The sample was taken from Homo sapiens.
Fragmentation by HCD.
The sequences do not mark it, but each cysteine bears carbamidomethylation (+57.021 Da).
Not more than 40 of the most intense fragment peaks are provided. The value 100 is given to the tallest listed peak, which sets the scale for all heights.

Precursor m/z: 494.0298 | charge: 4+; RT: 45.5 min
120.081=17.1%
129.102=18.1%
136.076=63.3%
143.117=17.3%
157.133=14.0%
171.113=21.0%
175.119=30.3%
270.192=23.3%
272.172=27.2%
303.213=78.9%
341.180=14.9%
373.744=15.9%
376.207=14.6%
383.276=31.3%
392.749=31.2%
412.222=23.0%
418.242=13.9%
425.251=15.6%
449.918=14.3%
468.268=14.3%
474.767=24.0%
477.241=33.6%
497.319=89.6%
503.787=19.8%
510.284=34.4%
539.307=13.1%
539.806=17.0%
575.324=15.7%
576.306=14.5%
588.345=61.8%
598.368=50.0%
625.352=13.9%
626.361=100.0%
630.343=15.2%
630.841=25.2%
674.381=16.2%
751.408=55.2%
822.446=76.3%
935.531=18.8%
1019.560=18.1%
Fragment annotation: 175.12 (y1), 303.21 (y2), 418.24 (y3), 588.35 (y5), 751.41 (y6), 376.21 (y6^2), 822.45 (y7), 935.53 (y8), 468.27 (y8^2), 503.79 (y9^2), 539.31 (y10^2), 625.35 (y12^2), 270.19 (b2), 383.28 (b3), 497.32 (b4), 626.36 (b5), 474.77 (b9-18^2), 1019.56 (b10-18), 510.28 (b10-18^2), 598.37 (a5), 143.12 (internal GL-28), 171.11 (internal GL), 341.18 (internal PTAA), 136.08 (imm. Y), 539.81 (y10^2+i)
ID: RIINEPTAAAIAYGLDKR isolated at M+1 (90%)
PTMs: none
Intensity explained: 76%
From protein: Endoplasmic reticulum chaperone BiP (HSPA5, P11021)
Position in protein: 197-214
Protein's organism: Homo sapiens
Measured neutral mass: 1972.090 Da (M+1 peak)